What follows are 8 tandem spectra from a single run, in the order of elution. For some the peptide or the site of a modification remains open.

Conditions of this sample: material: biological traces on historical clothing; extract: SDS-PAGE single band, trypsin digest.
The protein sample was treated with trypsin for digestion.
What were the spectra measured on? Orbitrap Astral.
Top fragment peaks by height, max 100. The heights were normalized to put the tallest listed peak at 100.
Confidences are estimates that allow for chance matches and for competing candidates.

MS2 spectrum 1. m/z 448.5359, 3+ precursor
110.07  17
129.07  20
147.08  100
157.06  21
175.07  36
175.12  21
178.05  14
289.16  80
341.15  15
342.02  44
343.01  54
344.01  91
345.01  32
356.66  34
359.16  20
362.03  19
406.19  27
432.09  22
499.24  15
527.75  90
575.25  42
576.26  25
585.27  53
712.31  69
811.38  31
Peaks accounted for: y1+ +R = 175.12; y2+ +N = 289.16; y5+ +NGD = 575.25; y6+ +H = 712.31; y6++ = 356.66; y7+ +V = 811.38; y7++ = 406.19; y9++ +SV = 499.24; y10++ +G = 527.75; y11++ +D = 585.27; b2+ +SS = 175.07; y11-H2O++ = 576.26; b2-H2O+ = 157.06; a2+ = 147.08; internal DGSV = 359.16; H immonium = 110.07
Peptide call: SSDGSVVHNGDNR (very high)
Error: -0.2 ppm; Intensity explained: 69%; Bond coverage: 8 of 12; Residues whose order the peaks leave open: S5-V6, N9-D11

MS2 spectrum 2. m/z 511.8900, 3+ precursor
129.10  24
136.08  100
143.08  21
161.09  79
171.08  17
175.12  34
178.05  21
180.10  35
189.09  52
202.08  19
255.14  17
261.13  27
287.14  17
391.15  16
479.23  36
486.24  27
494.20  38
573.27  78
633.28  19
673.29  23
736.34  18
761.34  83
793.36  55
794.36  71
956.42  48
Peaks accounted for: y1+ +R = 175.12; y4+ +SSH = 486.24; y5+ +S = 573.27; y5++ = 287.14; y6+ +Y = 736.34; y7+ +G = 793.36; y8+ +Y = 956.42; y13++ = 673.29; b2+ +TS = 189.09; b2-H2O+ = 171.08; a2+ = 161.09; internal SGG = 202.08; Y immonium = 136.08
Peptide call: TSGGSSTYGYSSSHR (very high)
Error: -0.6 ppm; Intensity explained: 58%; Bond coverage: 7 of 14; Residues whose order the peaks leave open: T1-S2, G3-T7, S12-H14

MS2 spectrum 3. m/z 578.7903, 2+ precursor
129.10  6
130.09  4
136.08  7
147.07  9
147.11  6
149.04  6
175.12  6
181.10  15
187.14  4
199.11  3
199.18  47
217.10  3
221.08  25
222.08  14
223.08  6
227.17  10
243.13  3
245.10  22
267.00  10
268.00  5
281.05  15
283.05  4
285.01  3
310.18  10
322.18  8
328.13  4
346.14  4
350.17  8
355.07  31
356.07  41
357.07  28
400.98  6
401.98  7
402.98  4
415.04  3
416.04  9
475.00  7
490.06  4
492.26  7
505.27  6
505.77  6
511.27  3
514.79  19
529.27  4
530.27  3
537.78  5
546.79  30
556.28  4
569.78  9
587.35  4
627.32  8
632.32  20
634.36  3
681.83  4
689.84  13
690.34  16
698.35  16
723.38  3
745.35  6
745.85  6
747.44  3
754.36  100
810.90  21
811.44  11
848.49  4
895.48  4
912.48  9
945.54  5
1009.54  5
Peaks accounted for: y1+ +K = 147.11; y2+ +Y = 310.18; y4+ +M[Oxidation]V = 556.28; y5+ +A = 627.32; y6+ +A = 698.35; y7+ +L = 811.44; y8+ +T = 912.48; y9+ +P = 1009.54; y9++ = 505.27; b2+ +M[Oxidation]P = 245.10; b3+ +T = 346.14; b5+ +LA = 530.27; y1-H2O+ = 129.10; y1-NH3+ = 130.09; y6-CH4SO+ = 634.36; y7-CH4SO+ = 747.44; y8-CH4SO+ = 848.49; y9-CH4SO+ = 945.54; b2-CH4SO+ = 181.10; b3-H2O+ = 328.13; a2+ = 217.10; p-CH4SO++ = 546.79; p-H2O++ = 569.78; Y immonium = 136.08; y9++ isotope = 505.77
Peptide call: M[Oxidation]PTLAAM[Oxidation]VYK (moderate); alternatively M[Oxidation]PTIAAM[Oxidation]VYK (very low)
Mass alone cannot separate the I and L versions.

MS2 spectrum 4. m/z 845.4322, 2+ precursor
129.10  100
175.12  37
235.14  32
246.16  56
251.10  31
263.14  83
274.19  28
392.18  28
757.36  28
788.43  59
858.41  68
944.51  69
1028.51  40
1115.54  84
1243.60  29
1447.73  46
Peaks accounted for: y1+ +R = 175.12; y2+ +A = 246.16; y8+ = 757.36; y9+ +T = 858.41; y11+ +GL = 1028.51; y12+ +S = 1115.54; y13+ +Q = 1243.60; b2+ +VY = 263.14; a2+ = 235.14
Peptide call: VYLAQSGLTGANGPDAR (very high)
Error: +1.0 ppm; Intensity explained: 56%; Bond coverage: 8 of 16; Residues whose order the peaks leave open: V1-Y2, L3-A4, G7-L8, G10-D15

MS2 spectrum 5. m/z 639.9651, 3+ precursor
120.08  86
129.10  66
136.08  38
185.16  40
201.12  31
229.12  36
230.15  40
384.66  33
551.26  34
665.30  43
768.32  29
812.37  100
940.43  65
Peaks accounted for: y4+ = 551.26; y5+ +N = 665.30; y6+ +F = 812.37; y7+ +Q = 940.43; b2+ +TK = 230.15; b6+ = 768.32; b6++ = 384.66; F immonium = 120.08
Peptide call: TKEFDM[Oxidation]PLQFNNFRD (low); alternatively TKEFDM[Oxidation]PIQFNNFRD (low)
Mass alone cannot separate the I and L versions.

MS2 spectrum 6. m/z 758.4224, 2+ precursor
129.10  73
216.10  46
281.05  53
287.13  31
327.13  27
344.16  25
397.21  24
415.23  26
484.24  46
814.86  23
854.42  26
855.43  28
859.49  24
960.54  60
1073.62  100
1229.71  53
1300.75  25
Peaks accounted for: y7+ = 859.49; y8+ +T = 960.54; y9+ +L = 1073.62; y11+ +GV = 1229.71; y12+ +A = 1300.75; b2+ +TN = 216.10; b3+ +A = 287.13; b4+ +G = 344.16; b4-NH3+ = 327.13
Peptide call: TNAGVLTTEEIIVR (high)
Error: -0.1 ppm; Intensity explained: 57%; Bond coverage: 6 of 13; Residues whose order the peaks leave open: T1-N2, T8-R14

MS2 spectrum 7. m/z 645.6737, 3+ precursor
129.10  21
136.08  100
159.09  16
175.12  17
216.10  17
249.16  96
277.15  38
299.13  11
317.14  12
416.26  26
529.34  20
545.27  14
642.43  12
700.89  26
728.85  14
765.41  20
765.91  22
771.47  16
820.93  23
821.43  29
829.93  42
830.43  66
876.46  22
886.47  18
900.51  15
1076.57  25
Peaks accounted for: y1+ +R = 175.12; y4+ +AGL = 416.26; y5+ +I = 529.34; y6+ +I = 642.43; y7+ +E = 771.47; y8+ +E = 900.51; y13++ = 700.89; y14++ +E = 765.41; y15++ +E = 829.93; y16++ +L = 886.47; b2+ +YL = 277.15; y15-H2O++ = 820.93; a2+ = 249.16; Y immonium = 136.08; y14++ isotope = 765.91; y15-H2O++ isotope = 821.43; y15++ isotope = 830.43
Peptide call: YLEEGDLSKEEIIAGLR (very high)
Error: -0.2 ppm; Intensity explained: 79%; Bond coverage: 10 of 16; Residues whose order the peaks leave open: G5-K9, A14-L16

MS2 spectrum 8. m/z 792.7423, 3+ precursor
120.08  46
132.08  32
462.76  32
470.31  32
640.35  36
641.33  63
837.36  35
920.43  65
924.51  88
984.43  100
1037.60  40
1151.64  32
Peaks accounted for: y7+ = 837.36; y8+ +F = 984.43; b4+ = 470.31; b8+ = 924.51; b8++ = 462.76; b9+ +I = 1037.60; b10+ +N = 1151.64; b11++ +Q = 640.35; y8-CH4SO+ = 920.43; F immonium = 120.08
Peptide call: VTLRPIEDINQIFDEM[Oxidation]LEGK (high)
Error: +0.3 ppm; Intensity explained: 84%; Bond coverage: 7 of 19; Residues whose order the peaks leave open: V1-R4, P5-D8, D14-K20